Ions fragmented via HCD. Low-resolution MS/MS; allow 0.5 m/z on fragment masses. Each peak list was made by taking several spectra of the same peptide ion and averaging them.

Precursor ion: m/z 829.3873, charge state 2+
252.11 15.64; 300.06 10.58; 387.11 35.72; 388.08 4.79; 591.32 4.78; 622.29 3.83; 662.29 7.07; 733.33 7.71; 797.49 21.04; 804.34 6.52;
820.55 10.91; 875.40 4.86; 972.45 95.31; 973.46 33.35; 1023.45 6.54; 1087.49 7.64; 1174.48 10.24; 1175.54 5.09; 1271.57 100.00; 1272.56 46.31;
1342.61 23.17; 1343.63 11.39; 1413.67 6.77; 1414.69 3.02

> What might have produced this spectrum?
M(ox)PAAPSDPAAAAAMVDR, high

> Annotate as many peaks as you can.
591.32 y5, 662.29 y6 +A, 733.33 y7 +A, 804.34 y8 +A, 875.40 y9 +A, 972.45 y10 +P, 1087.49 y11 +D, 1174.48 y12 +S, 1271.57 y13 +P, 1342.61 y14 +A, 1413.67 y15 +A, 387.11 b4, 820.55 precursor-H2O++, 388.08 b4 isotope, 973.46 y10 isotope, 1175.54 y12 isotope, 1272.56 y13 isotope, 1343.63 y14 isotope, 1414.69 y15 isotope

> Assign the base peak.
At m/z 1271.57 the ion is y13, which denotes the last 13 residues (PSDPAAAAAMVDR), charge 1+.

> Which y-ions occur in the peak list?
y5, y6, y7, y8, y9, y10, y11, y12, y13, y14 and y15.

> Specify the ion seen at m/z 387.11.
Peak m/z 387.11 -> b4: the first 4 residues (MPAA), charge 1+.